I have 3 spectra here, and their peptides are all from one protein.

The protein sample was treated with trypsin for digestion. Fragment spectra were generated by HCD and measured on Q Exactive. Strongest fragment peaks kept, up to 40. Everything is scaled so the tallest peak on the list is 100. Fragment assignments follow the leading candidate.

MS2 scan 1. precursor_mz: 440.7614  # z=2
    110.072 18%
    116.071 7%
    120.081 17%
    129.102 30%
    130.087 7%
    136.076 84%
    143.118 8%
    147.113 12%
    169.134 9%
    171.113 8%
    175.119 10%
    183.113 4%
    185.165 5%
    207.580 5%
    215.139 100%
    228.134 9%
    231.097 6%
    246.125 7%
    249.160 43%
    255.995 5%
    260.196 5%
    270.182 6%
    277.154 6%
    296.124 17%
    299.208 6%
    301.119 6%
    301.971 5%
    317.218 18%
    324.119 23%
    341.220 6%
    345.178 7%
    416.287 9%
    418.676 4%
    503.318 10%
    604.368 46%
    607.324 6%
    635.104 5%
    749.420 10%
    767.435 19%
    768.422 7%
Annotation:
y1-H2O: 129.102
y1-NH3: 130.087
imm. Y: 136.076
internal-GL-CO: 143.118
y1: 147.113
internal-GL: 171.113
a2: 249.160
y2: 260.196
internal-VGL: 270.182
b2: 277.154
y3-H2O: 299.208
y3: 317.218
internal-TSVG: 345.178
y4: 416.287
y5: 503.318
y6: 604.368
y7-H2O: 749.420
y7: 767.435
Candidate: LYTSVGLK
How sure: 0.99
Could also be: none close

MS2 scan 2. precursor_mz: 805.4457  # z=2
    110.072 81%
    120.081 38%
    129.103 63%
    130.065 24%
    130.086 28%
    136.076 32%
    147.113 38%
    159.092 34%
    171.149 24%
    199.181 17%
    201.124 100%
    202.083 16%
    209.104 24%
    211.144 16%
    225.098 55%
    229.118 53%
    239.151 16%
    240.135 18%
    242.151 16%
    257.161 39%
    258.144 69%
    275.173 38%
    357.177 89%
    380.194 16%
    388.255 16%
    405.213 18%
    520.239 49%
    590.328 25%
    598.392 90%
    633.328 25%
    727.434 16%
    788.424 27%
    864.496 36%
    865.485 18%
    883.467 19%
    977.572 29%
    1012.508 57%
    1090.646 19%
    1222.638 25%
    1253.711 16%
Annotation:
imm. H: 110.072
y1-H2O: 129.103
y1-NH3: 130.086
imm. Y: 136.076
y1: 147.113
a2: 201.124
internal-PL: 211.144
b2: 229.118
internal-IQ: 242.151
y2-H2O: 257.161
y2-NH3: 258.144
y2: 275.173
b3: 357.177
internal-LHE: 380.194
y3: 388.255
internal-IQY: 405.213
b4: 520.239
y5: 598.392
b5: 633.328
y6: 727.434
y7: 864.496
b7: 883.467
y8: 977.572
b8: 1012.508
b10: 1222.638
Candidate: DIQYLLHEPLIQK
How sure: 0.90
Could also be: none close

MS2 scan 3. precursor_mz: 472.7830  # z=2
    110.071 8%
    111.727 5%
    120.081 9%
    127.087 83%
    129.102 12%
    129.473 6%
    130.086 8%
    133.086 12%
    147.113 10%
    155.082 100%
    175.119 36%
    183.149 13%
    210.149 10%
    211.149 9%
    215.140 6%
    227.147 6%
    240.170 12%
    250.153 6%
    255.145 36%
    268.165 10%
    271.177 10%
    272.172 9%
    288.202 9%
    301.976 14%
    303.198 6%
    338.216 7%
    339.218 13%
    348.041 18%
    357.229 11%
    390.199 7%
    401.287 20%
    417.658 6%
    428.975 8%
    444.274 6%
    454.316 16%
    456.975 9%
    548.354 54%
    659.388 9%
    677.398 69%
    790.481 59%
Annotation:
imm. F: 120.081
a2: 127.087
b2: 155.082
y1: 175.119
a3: 240.170
b3-H2O: 250.153
b3: 268.165
y2-NH3: 271.177
y2: 288.202
y3: 401.287
y7++: 444.274
y4: 548.354
y5-H2O: 659.388
y5: 677.398
y6: 790.481
Candidate: GPLEFILR
How sure: 0.99
Could also be: none close

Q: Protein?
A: Pescadillo homolog (NOP7, A0A444S0J1).

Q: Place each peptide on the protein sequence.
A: DIQYLLHEPLIQK (68-80), LYTSVGLK (245-252), GPLEFILR (385-392).

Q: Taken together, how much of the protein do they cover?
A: The coverage comes to 29 of 669 residues, or 4%.